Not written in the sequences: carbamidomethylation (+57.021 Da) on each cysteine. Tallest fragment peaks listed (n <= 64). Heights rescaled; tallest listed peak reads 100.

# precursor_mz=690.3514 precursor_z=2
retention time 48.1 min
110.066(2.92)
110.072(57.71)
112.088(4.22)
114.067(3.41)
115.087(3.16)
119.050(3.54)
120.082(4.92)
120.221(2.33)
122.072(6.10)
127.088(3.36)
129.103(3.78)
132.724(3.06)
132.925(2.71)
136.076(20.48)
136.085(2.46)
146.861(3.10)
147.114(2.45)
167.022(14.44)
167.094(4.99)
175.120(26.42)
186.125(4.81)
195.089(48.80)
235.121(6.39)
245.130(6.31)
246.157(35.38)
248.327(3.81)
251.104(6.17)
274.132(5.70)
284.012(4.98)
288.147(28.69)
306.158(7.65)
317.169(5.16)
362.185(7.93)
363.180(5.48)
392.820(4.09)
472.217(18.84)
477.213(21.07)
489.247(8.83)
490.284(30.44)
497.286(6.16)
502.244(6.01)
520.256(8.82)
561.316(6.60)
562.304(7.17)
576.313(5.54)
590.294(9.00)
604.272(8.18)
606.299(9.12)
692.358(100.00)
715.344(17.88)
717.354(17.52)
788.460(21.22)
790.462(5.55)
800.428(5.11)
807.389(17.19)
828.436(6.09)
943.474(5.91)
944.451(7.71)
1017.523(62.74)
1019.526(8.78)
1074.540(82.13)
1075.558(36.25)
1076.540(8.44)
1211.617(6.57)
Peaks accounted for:
m/z 110.072: imm. H
m/z 112.088: imm. R-NH3
m/z 120.082: imm. F
m/z 167.094: int(HG-CO)
m/z 175.120: y1
m/z 195.089: int(HG)
m/z 235.121: int(PH)
m/z 245.130: int(PF)
m/z 246.157: y2
m/z 288.147: b3-H2O
m/z 306.158: b3
m/z 363.180: b4
m/z 490.284: y4
m/z 561.316: y5
m/z 606.299: y11(2+)
m/z 692.358: y6
m/z 807.389: y7
m/z 1017.523: y9
m/z 1074.540: y10
m/z 1211.617: y11
Rank 1: APHGPLDMAPFAR, confident, 99%
Modifications: none | Monoisotopic mass: 1378.6816 Da | Matched intensity: 61% | Backbone bonds with an ion: 9 of 12 | From protein: Sesquipedalian-1 (PHETA1, Q8N4B1) | Species: Homo sapiens | Neutral mass: 1378.688 Da | Residues whose order the peaks leave open: A1-P2, P5-L6, P10-F11

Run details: The sample derives from Homo sapiens. Fragment ions were generated by HCD.